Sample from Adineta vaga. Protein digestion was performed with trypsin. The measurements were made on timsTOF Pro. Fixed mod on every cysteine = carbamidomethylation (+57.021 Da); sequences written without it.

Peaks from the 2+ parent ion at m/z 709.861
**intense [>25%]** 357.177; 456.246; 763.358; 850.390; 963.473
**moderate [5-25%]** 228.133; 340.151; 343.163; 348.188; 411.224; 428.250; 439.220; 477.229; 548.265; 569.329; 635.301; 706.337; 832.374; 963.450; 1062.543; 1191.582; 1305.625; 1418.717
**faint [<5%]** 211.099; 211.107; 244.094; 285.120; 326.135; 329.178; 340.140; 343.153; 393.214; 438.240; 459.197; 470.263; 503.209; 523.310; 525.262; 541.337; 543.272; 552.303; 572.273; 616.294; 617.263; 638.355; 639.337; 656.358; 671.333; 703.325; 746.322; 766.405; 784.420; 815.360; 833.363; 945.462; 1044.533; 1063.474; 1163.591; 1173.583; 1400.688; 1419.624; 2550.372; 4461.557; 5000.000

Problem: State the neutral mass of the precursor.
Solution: The calculation (m/z − 1.00728) × 2 returns 1417.707 Da.

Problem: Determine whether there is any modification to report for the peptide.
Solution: No, nothing to report.

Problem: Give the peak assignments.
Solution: 706.337 y7, 763.358 y8 +G, 850.390 y9 +S, 963.473 y10 +I, 1062.543 y11 +V, 1191.582 y12 +E, 1305.625 y13 +N, 228.133 b2 +IN, 357.177 b3 +E, 456.246 b4 +V, 569.329 b5 +I, 656.358 b6 +S, 832.374 y9-H2O, 833.363 y9-NH3, 945.462 y10-H2O, 1044.533 y11-H2O, 1173.583 y12-H2O, 211.107 b2-NH3, 340.151 b3-NH3, 438.240 b4-H2O, 439.220 b4-NH3, 552.303 b5-NH3, 638.355 b6-H2O, 639.337 b6-NH3, 329.178 a3, 428.250 a4, 541.337 a5, 1418.717 prec, 244.094 internal NE, 343.163 internal NEV

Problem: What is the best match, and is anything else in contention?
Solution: INEVISGSSAEANK (confidence 0.98)

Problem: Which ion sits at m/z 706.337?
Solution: m/z 706.337, ion y7, the last 7 residues (SSAEANK), charge 1+.

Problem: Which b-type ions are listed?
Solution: b2, b3, b4, b5 and b6.

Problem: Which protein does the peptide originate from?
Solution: Uncharacterized protein (XAT740_LOCUS16725, A0A814LSF6, Adineta ricciae), residues 15 to 28 (other genes whose proteins hold it: 2).